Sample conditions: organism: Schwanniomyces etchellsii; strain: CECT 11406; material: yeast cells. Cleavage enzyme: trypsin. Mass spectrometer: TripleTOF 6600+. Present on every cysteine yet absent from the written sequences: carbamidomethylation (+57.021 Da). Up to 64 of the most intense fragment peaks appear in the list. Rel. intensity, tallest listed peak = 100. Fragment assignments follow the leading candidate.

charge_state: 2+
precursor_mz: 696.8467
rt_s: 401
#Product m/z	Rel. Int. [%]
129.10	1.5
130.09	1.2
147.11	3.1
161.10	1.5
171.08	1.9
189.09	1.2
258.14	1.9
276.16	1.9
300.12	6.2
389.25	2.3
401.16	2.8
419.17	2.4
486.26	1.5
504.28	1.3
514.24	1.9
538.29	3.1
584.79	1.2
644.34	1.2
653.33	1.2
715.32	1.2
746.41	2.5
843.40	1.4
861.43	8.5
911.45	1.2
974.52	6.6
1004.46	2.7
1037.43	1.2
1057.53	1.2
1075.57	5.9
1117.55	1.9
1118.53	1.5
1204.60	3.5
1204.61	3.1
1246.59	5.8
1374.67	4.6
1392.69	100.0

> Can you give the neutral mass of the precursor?
1391.679 Da. Working: subtract the proton mass 1.00728 from the m/z, then multiply by 2.

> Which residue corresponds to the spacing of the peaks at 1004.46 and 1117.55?
Spacing 113.09 -> leucine or isoleucine (L/I), residue mass 113.08.

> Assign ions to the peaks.
| m/z | ion |
|---|---|
| 147.11 | y1+ +K |
| 276.16 | y2+ +E |
| 389.25 | y3+ +I |
| 746.41 | y6+ +NKD |
| 861.43 | y7+ +D |
| 974.52 | y8+ +I |
| 1075.57 | y9+ +T |
| 538.29 | y9++ |
| 1204.61 | y10+ +E |
| 653.33 | y11++ +T |
| 419.17 | b4+ |
| 1004.46 | b9+ |
| 1117.55 | b10+ +I |
| 1246.59 | b11+ +E |
| 130.09 | y1-NH3+ |
| 486.26 | y4-H2O+ |
| 843.40 | y7-H2O+ |
| 171.08 | b2-H2O+ |
| 300.12 | b3-H2O+ |
| 401.16 | b4-H2O+ |
| 1392.69 | precursor+ |

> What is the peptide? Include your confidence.
STETIDNKDIEK (almost certain)

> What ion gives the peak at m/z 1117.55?
m/z 1117.55 represents b10+, namely the first 10 residues (STETIDNKDI), charge 1+.